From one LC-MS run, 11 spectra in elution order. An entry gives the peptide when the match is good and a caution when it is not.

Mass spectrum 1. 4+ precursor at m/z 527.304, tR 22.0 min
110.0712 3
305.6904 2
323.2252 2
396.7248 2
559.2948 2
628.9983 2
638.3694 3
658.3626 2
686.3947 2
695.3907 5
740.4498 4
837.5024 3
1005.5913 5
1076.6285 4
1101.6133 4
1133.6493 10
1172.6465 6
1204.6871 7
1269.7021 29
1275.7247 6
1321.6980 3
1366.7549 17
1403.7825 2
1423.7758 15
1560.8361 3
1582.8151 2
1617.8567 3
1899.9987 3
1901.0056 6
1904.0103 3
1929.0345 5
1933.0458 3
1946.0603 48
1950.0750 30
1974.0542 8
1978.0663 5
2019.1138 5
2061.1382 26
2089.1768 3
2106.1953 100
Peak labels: nothing assigned
Candidate: no confident match

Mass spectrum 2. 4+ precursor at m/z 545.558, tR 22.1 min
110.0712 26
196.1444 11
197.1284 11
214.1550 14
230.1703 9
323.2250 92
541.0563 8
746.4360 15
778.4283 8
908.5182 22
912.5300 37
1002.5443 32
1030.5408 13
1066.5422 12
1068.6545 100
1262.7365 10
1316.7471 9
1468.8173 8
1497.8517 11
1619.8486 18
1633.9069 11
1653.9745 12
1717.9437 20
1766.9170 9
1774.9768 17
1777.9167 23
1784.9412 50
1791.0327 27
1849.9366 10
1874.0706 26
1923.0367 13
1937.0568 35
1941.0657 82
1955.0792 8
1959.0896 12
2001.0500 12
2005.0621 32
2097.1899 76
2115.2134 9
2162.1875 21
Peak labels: nothing assigned
Candidate: unknown

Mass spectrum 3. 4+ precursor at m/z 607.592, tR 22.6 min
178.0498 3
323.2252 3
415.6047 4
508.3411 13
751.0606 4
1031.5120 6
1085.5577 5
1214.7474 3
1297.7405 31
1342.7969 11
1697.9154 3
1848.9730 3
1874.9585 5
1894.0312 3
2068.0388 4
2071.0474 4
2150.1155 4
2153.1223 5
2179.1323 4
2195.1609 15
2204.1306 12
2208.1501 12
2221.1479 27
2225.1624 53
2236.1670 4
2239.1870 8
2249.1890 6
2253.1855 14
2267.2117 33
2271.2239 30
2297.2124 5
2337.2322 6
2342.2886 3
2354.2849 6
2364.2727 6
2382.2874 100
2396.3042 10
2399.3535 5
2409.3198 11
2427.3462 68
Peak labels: nothing assigned
Candidate: unassigned

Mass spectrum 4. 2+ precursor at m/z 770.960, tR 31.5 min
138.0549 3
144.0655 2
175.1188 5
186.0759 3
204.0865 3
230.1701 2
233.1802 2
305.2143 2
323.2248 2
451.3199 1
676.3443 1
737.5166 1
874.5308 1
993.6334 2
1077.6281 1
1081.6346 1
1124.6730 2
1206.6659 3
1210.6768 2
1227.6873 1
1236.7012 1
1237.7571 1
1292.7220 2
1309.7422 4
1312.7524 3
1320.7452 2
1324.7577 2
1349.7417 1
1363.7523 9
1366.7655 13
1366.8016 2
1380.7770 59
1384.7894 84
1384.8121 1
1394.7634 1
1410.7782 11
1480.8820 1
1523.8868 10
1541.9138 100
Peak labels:
175.1188,y(1)
305.2143,whole tag
676.3443,y(5)
737.5166,b(1)
993.6334,b(3)
1124.6730,b(4)
1237.7571,b(5)
1366.8016,b(6)
Candidate: [+304.2071]-K[+304.2071]QQMLER 0.90

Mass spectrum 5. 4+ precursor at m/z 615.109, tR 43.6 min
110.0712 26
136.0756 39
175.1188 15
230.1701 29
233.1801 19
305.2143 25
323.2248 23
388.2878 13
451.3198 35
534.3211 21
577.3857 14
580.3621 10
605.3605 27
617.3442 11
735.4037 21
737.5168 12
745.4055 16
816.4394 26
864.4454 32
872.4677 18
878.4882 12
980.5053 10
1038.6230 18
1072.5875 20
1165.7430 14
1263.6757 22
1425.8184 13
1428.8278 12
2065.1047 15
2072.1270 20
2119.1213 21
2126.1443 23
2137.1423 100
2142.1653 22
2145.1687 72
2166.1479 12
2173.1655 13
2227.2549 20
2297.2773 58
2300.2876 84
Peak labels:
136.0756,imm. Y
305.2143,whole tag
451.3198,y(1)
580.3621,y(2)
737.5168,b(1)
872.4677,y(4)
1038.6230,b(3)
Candidate: [+304.2071]-K[+304.2071]WDK[+304.2071]DEYEK[+304.2071] 0.90

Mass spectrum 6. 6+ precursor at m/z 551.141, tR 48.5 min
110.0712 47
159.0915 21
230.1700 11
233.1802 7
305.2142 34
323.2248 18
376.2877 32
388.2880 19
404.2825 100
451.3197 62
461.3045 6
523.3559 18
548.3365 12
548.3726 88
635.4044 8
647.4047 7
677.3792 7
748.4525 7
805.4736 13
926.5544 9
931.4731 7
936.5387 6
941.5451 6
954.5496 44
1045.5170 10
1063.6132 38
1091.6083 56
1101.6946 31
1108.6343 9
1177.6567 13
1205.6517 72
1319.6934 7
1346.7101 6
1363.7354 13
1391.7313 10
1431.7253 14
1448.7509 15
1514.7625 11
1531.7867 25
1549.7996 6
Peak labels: nothing assigned
Candidate: no confident match

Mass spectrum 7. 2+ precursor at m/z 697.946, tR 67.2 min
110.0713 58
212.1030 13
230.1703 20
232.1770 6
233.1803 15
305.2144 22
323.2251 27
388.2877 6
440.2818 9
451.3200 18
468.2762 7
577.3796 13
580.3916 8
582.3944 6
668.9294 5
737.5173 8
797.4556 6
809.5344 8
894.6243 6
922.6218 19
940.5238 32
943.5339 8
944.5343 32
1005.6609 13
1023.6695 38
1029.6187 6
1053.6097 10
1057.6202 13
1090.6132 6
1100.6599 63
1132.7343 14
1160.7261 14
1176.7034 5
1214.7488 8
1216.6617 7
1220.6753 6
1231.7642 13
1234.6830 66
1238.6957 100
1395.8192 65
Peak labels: nothing assigned
Candidate: unassigned

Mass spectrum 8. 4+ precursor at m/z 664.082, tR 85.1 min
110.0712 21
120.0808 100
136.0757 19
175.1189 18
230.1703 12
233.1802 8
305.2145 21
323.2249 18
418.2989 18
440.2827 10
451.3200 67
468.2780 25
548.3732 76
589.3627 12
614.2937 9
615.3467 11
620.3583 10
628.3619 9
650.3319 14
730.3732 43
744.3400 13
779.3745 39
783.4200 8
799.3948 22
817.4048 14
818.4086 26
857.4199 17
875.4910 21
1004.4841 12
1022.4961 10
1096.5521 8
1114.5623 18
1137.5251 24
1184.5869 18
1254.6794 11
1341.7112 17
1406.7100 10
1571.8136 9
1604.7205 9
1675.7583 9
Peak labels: nothing assigned
Candidate: unassigned

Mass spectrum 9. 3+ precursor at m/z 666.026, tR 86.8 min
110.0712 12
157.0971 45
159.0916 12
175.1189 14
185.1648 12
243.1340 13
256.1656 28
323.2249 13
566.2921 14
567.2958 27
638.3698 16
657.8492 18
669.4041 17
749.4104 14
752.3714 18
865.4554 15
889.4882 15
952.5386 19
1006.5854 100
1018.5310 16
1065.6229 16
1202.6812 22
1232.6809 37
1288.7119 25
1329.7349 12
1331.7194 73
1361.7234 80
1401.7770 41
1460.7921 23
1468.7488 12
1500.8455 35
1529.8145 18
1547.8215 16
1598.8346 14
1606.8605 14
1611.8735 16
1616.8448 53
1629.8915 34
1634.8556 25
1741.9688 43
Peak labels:
159.0916,imm. W
175.1189,y(1)
566.2921,b(2)
669.4041,y(6)
752.3714,b(3)
865.4554,b(4)
889.4882,y(8)
1018.5310,y(9)
Candidate: [+304.2071]-C[+57.0215]TWLIEGYPNAVLR 0.90

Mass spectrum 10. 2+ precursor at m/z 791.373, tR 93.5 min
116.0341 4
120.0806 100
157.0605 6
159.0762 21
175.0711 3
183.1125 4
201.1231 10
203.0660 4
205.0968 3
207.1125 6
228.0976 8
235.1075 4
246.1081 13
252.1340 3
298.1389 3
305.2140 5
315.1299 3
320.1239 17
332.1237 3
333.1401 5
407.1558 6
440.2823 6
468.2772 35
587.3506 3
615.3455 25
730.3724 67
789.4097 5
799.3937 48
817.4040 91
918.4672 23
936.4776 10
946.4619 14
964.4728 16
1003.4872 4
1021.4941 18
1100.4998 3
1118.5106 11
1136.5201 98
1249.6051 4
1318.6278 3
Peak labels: nothing assigned
Candidate: unknown

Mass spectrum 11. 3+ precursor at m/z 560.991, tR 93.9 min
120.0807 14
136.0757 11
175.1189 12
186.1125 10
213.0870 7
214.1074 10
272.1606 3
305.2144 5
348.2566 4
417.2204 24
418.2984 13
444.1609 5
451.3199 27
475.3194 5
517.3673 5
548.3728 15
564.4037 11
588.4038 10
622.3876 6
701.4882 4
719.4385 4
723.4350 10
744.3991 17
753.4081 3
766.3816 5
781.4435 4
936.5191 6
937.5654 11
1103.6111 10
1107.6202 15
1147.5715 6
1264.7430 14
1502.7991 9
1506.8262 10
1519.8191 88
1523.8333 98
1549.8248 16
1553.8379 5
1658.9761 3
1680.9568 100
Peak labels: nothing assigned
Candidate: no peptide assigned

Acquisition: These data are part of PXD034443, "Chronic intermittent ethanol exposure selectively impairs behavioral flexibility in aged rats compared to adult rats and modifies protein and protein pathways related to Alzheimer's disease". Sample organism: Rattus norvegicus. Sample details: material: hippocampus; time: aged (70 weeks old at start); tmt mix: ethanol gavage and water gavage rats; fraction: 10. Digestion: trypsin. Recorded on Q Exactive HF.